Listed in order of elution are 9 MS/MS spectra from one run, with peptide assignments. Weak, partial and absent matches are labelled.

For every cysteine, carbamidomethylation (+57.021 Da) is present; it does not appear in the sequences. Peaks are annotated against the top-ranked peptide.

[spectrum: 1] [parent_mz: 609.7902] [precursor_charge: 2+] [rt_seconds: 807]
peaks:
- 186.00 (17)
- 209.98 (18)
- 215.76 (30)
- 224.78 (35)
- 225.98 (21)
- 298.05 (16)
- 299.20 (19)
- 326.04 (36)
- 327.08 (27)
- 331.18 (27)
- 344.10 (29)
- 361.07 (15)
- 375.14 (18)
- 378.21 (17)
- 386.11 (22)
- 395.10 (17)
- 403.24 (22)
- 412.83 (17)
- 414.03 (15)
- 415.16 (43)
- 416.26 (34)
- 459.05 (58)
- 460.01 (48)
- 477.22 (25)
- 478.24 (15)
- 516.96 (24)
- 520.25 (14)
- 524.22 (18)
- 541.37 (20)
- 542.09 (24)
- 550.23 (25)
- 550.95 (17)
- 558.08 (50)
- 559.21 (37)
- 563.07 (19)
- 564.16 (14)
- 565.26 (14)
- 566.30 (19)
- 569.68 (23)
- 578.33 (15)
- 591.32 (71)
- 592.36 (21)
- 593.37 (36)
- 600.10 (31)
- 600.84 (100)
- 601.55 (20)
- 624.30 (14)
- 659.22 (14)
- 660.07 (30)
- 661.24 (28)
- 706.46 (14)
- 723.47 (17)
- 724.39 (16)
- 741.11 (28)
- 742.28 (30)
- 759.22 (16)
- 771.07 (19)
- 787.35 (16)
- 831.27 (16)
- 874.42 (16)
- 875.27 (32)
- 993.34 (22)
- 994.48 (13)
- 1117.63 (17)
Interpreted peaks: -
Sequence: no reliable match

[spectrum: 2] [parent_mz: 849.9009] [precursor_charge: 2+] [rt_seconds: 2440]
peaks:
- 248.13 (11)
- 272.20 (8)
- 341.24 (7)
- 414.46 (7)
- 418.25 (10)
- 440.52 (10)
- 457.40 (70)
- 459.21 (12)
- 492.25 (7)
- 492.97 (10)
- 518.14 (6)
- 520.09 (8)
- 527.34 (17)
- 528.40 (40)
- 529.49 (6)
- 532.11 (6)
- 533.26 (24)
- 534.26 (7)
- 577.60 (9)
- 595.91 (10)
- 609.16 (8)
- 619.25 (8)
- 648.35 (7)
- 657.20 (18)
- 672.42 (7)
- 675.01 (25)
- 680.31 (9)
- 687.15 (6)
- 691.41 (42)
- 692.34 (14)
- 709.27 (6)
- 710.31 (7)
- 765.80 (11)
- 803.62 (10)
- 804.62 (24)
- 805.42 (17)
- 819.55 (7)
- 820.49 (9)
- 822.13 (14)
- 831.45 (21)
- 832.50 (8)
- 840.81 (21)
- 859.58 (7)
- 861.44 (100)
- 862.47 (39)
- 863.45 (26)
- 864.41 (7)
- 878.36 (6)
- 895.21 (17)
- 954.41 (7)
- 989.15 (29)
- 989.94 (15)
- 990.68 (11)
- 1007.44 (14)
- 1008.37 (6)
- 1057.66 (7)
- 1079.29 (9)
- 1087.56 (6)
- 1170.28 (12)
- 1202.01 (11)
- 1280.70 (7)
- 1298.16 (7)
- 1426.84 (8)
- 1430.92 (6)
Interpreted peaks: y2 +PR = 272.20, y4 +GQ = 457.40, y5 +A = 528.40, y6 +Y = 691.41, y7 +I = 804.62, y8 +G = 861.44, b6 = 709.27, b9 +KGI = 1007.44, b13 = 1426.84, b7-H2O = 819.55, b7-NH3 = 820.49, b12-H2O = 1280.70, y5 13C = 529.49, y8 13C = 862.47, b9 13C = 1008.37
Sequence: SYDDNNKGIYAGQPR as its M+1 isotope
Probability: 0.90
Lower-ranked matches: none close

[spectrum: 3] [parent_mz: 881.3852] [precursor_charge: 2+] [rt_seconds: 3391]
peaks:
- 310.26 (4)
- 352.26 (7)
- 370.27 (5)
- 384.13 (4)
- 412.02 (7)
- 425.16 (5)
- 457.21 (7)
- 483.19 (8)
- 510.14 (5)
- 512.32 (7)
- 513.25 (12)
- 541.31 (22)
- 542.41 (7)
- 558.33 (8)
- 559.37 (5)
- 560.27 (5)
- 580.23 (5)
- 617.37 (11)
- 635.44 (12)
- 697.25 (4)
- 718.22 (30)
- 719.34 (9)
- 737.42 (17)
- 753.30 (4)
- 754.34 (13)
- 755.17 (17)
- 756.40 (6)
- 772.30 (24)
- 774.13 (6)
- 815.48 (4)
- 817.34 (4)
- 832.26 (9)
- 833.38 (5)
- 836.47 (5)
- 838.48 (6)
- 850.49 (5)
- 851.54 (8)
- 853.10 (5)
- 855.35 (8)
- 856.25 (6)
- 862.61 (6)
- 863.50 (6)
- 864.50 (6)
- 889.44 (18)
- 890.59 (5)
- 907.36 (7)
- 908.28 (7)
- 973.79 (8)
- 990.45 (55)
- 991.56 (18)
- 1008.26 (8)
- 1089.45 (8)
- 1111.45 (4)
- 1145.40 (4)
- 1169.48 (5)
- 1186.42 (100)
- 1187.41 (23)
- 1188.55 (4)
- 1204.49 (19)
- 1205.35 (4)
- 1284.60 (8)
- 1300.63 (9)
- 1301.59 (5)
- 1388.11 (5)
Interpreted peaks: -
Sequence: unknown

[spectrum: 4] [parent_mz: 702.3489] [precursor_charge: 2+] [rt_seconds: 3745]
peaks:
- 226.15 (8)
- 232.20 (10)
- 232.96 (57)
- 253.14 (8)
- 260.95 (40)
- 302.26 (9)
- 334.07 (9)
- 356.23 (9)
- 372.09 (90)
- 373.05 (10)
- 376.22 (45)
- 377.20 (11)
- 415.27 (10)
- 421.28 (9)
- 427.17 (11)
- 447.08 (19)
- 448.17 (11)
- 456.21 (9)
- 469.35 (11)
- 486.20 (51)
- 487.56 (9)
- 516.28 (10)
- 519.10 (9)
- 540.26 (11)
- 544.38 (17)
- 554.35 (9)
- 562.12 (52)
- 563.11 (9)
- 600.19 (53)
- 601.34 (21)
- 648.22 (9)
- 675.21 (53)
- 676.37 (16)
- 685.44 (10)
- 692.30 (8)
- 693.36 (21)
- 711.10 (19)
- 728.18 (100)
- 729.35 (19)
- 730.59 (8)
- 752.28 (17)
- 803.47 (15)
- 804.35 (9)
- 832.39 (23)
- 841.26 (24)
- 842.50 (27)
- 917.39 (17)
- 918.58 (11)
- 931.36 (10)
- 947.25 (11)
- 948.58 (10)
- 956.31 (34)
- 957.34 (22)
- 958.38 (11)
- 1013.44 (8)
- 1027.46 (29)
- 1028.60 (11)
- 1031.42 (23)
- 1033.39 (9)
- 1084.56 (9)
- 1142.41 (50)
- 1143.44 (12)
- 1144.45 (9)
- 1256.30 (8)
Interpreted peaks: y7 = 842.50, b2 +FL = 260.95, b3 +D = 376.22, b4 +A = 447.08, b5 +D = 562.12, b6 +I = 675.21, b7 +Q = 803.47, b8 +N = 917.39, b9 +N = 1031.42, b9-H2O = 1013.44, a2 = 232.96, precursor-H2O++ = 693.36, b3 13C = 377.20, b5 13C = 563.11, b6 13C = 676.37, b7 13C = 804.35, b8 13C = 918.58
Sequence: FLDADIQNNPQ[Deamidated]K
Probability: 0.50
Lower-ranked matches: FLDADIQNNPQK as its M+1 isotope, probability 0.40; FLDADIQN[Deamidated]NPQK, probability 0.05

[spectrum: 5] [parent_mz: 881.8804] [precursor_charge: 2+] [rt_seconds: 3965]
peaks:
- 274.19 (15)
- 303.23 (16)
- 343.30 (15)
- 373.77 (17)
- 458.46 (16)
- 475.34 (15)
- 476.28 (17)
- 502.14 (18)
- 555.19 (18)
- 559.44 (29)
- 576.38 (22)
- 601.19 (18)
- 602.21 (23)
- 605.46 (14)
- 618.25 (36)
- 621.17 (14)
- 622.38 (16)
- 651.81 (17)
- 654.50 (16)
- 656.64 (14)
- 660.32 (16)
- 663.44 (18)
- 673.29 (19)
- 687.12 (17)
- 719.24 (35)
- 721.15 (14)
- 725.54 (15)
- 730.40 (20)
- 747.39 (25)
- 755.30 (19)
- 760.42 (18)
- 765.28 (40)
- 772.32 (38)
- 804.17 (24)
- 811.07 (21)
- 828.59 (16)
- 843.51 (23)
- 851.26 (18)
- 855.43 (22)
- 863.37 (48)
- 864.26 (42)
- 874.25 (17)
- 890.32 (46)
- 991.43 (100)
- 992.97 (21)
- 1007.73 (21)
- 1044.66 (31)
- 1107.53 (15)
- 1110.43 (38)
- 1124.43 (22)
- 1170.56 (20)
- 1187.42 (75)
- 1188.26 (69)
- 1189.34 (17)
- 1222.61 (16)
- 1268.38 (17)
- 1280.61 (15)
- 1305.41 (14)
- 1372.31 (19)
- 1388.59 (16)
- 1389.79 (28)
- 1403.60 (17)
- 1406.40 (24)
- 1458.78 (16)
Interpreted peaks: y3 +N[Ammonia-loss]VK = 343.30, y4 +D = 458.46, y5 +C = 618.25, y6 +T = 719.24, y8 +GN = 890.32, y9 +T = 991.43, y11 +PV = 1187.42, y13 +SN = 1388.59, b6 = 576.38, b7 +P = 673.29, b8 +V = 772.32, b11 +TGN = 1044.66, b13 +TC = 1305.41, y5-NH3 = 601.19, y11-NH3 = 1170.56, b8-NH3 = 755.30, b9-H2O = 855.43, b14-NH3 = 1403.60, y11 13C = 1188.26
Sequence: GMGESNPVTGNTCDN[Ammonia-loss]VK
Probability: 0.70
Lower-ranked matches: none close

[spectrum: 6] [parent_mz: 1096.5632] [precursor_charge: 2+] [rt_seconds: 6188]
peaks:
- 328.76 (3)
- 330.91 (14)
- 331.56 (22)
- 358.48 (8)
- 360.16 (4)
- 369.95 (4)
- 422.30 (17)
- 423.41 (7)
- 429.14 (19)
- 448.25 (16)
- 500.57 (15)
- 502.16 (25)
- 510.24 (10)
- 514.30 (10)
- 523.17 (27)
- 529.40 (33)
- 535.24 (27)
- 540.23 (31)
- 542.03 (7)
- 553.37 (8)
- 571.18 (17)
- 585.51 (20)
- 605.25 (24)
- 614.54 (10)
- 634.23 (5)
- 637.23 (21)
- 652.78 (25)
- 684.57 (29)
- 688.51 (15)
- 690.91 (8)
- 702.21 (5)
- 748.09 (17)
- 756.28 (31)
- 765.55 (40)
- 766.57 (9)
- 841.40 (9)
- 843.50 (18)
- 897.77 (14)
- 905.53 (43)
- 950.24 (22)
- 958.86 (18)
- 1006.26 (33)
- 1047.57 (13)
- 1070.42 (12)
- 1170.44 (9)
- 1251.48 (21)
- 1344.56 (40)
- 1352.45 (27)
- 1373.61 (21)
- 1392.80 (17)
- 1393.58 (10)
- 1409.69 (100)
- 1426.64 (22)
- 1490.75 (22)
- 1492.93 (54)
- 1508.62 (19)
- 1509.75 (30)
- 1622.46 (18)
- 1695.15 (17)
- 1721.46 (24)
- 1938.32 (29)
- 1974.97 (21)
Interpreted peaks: -
Sequence: not identified

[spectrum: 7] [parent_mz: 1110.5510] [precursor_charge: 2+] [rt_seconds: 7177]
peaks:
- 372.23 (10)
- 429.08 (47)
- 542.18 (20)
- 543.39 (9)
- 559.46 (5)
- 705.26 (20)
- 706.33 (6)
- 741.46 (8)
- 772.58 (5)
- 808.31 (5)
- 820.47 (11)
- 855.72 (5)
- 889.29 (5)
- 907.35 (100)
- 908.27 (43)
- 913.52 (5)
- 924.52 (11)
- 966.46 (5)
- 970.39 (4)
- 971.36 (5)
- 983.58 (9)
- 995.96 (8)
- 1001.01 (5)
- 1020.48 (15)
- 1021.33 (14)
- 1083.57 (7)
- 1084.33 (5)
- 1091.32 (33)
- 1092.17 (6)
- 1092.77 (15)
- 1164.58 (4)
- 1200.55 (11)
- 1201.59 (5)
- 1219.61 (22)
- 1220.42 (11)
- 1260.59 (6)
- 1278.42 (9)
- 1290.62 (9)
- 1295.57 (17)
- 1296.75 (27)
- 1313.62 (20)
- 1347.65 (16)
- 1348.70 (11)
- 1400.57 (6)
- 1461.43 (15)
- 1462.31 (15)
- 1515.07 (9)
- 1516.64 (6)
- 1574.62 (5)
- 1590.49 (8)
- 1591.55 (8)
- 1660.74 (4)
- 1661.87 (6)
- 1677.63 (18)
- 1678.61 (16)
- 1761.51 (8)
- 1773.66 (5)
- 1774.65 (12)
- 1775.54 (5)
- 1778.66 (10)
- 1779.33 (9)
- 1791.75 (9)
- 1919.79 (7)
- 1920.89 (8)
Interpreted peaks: y4 = 372.23, y5 +G = 429.08, y6 +L = 542.18, y7 +Y = 705.26, y8 +D = 820.47, y9 +S = 907.35, y10 +I = 1020.48, y11 +A = 1091.32, y12 +Q = 1219.61, y13 +A = 1290.62, y14 +G = 1347.65, y15 +N = 1461.43, y16 +E = 1590.49, y17 +S = 1677.63, y18 +T = 1778.66, b13 = 1200.55, b14 +I = 1313.62, b15 +S = 1400.57, b18 +DYL = 1791.75, b20 +GA = 1919.79, y9-H2O = 889.29, b8-H2O = 741.46, b10-NH3 = 913.52, b11-H2O = 983.58, b14-H2O = 1295.57, b17-NH3 = 1661.87, b18-H2O = 1773.66, b18-NH3 = 1774.65, y7 13C = 706.33, y9 13C = 908.27, y11 13C = 1092.17, y12 13C = 1220.42, y14 13C = 1348.70, y15 13C = 1462.31, y16 13C = 1591.55, b18-NH3 13C = 1775.54, b20 13C = 1920.89
Sequence: VIGTATSENGAQAISDYLGAN[Ammonia-loss]GK
Probability: 0.70
Lower-ranked matches: none close

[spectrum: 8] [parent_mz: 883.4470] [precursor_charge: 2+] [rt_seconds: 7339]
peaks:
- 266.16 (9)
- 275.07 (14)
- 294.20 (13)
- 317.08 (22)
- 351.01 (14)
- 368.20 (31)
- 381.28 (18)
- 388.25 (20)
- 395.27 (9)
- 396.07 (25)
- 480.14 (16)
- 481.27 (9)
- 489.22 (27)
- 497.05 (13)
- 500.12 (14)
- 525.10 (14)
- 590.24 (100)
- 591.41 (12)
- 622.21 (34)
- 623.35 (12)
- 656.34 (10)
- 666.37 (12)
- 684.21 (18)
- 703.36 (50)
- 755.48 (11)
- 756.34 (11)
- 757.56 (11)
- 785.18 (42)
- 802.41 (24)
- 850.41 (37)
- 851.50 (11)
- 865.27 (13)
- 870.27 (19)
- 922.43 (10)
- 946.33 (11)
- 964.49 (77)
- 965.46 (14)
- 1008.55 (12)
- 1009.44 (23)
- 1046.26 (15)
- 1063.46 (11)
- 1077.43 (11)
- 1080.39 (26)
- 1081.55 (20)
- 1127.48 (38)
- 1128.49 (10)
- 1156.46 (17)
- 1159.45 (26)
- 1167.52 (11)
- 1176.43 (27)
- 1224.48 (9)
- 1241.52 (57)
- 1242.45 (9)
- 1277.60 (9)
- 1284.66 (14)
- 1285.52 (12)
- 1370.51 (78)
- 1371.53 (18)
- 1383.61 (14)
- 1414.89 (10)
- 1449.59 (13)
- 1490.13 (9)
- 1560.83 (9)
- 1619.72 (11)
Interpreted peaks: y3 +GLK = 317.08, y4 +A = 388.25, y5 +T = 489.22, y6 +T = 590.24, y7 +I = 703.36, y8 +F = 850.41, y9 +N = 964.49, y10 +Y = 1127.48, y11 +N = 1241.52, y12 +E = 1370.51, b5 = 396.07, b6 +E = 525.10, b10 = 1063.46, b11 +I = 1176.43, b12 +T = 1277.60, b14 +TA = 1449.59, b16 +GL = 1619.72, b7-NH3 = 622.21, b8-NH3 = 785.18, b10-NH3 = 1046.26, b11-NH3 = 1159.45, a5 = 368.20, a6 = 497.05, y6 13C = 591.41, b7-NH3 13C = 623.35, y8 13C = 851.50, y9 13C = 965.46, y10 13C = 1128.49, y11 13C = 1242.45, y12 13C = 1371.53
Sequence: N[Ammonia-loss]GAGIENYNFITTAGLK
Probability: 0.70
Lower-ranked matches: none close

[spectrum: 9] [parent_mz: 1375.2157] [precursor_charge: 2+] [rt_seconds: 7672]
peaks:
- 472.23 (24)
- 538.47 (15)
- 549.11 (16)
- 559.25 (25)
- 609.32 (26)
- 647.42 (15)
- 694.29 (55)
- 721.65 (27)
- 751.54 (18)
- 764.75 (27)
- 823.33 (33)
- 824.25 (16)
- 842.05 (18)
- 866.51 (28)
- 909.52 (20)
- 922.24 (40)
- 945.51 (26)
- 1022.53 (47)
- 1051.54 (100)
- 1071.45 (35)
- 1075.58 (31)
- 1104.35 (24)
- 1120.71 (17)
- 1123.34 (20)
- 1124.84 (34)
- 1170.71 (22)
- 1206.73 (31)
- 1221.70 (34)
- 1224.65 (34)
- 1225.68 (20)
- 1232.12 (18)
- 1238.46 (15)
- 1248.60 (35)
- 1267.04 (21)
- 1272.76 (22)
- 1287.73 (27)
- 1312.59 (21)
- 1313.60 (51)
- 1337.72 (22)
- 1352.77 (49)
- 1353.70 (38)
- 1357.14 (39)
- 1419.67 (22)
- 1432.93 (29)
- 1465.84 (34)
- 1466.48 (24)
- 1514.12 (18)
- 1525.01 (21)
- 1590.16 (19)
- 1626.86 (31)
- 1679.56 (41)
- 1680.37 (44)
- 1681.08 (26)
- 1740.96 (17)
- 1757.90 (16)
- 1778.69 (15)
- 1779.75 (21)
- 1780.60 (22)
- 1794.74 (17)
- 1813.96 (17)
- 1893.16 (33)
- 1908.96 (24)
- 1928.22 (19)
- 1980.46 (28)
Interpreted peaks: y7 = 823.33, y11 = 1224.65, y12 +Q = 1352.77, y13 +L = 1465.84, b12 = 1170.71, b15 +LLQ = 1525.01, b17 +TD = 1740.96, b11-H2O = 1051.54, b19-NH3 = 1908.96, y7 13C = 824.25, y11 13C = 1225.68, y12 13C = 1353.70
Sequence: LVGTVNAGEEVTLLQTDANTNYAQVK as its M+1 isotope
Probability: 0.85
Lower-ranked matches: none close

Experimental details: Biological source: Escherichia coli. The study compares the proteome of Escherichia coli in exponential growth in LB with cells that were suddenly shifted to carbon-free M9 salts for 4 hours. Each condition has two biological replicates, analysed label-free. The sample: material: cells. The enzyme used for digestion was trypsin. Instrument: LTQ Orbitrap Elite (fragmentation by CID). The fragment scans are low resolution (about ±0.5 m/z).